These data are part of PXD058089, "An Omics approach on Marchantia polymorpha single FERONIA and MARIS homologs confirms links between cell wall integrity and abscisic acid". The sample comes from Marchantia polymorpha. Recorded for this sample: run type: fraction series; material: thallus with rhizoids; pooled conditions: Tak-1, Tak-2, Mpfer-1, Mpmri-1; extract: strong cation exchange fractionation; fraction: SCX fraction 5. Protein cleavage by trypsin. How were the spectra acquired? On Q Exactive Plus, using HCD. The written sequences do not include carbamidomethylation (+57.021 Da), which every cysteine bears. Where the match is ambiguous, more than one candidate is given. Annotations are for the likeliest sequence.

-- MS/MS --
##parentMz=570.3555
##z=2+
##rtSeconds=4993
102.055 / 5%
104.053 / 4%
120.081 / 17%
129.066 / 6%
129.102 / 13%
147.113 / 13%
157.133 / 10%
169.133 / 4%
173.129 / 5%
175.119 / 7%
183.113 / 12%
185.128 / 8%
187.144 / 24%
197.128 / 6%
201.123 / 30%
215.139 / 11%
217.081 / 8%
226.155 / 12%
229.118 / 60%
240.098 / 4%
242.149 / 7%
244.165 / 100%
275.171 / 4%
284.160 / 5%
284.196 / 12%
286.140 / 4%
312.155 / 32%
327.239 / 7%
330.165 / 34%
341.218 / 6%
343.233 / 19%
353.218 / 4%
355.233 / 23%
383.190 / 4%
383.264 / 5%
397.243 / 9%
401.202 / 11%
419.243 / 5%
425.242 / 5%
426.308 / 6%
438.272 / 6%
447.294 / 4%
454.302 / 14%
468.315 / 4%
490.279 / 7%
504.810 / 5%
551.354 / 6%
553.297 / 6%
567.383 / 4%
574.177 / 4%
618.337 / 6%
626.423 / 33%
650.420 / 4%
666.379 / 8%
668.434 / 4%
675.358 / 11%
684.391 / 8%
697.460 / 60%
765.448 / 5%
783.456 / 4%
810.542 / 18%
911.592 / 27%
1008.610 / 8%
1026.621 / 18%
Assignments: 147.113 y1 +K; 244.165 y2 +P; 343.233 y3 +V; 626.423 y6 +GLI; 697.460 y7 +A; 810.542 y8 +L; 911.592 y9 +T; 1026.621 y10 +D; 229.118 b2 +ID; 330.165 b3 +T; 684.391 b7; 129.102 y1-H2O; 226.155 y2-H2O; 447.294 y9-H2O^2; 1008.610 y10-H2O; 504.810 y10-H2O^2; 312.155 b3-H2O; 425.242 b4-H2O; 553.297 b6-H2O; 666.379 b7-H2O; 201.123 a2; 129.066 internal-AG; 157.133 internal-LA-CO; 169.133 internal-VP-CO; 185.128 internal-LA; 187.144 internal-TL-CO; 197.128 internal-VP; 215.139 internal-TL; 217.081 internal-DT; 242.149 internal-LAG; 284.196 internal-GLI; 355.233 internal-LAGL; 383.264 internal-GLIV; 401.202 internal-DTLA
Interpretation: IDTLAGLIVPK
How sure: 0.99
Formula: C53H94N12O15 | Calculated mass: 1138.6962 Da | Backbone bonds with an ion: 9 of 10 | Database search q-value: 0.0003 | Observed mass: 1138.696 Da | Residues the ladder does not order: G6-L7